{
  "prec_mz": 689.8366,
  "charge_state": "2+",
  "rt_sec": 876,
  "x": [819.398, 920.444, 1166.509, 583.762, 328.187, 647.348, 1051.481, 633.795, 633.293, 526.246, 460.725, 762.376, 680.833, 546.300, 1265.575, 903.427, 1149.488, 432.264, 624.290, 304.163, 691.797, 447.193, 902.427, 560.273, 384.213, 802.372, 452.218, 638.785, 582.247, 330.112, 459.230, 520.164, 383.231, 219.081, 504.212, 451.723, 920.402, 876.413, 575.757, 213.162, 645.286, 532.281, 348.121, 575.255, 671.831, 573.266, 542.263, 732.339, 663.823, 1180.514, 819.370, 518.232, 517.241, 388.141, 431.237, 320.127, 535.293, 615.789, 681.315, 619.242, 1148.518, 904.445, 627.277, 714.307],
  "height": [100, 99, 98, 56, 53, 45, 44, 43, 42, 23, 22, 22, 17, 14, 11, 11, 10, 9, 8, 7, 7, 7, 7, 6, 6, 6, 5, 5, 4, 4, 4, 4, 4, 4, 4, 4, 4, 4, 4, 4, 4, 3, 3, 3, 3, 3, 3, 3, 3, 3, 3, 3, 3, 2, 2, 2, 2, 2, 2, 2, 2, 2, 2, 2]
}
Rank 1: not identified
Neutral mass: 1377.659 Da

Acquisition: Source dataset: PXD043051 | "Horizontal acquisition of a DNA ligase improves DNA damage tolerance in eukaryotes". Derived from Adineta vaga. The sample: material: whole animal soluble protein extract. The sample was digested using trypsin. Spectra were acquired on timsTOF Pro.